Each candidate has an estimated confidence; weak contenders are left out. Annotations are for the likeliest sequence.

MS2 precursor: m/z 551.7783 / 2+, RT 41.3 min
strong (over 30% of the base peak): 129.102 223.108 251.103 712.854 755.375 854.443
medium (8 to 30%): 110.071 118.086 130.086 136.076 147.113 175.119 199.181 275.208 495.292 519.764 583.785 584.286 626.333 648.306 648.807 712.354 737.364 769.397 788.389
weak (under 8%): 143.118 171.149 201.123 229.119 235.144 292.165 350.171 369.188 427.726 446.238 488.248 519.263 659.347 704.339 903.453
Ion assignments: 175.119 y1 +R, 659.347 y5, 788.389 y6 +E
Candidate sequences:
  NSIEIENQR	highly likely
Mods: none
Precursor error: +0.5 ppm
Matched intensity: 5%
Backbone bonds with an ion: 3 of 8
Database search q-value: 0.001
Order taken from the database: N1-I3, I5-Q8

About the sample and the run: Proteolysis: trypsin. The instrument was Orbitrap Exploris 480, and the fragmentation method was HCD.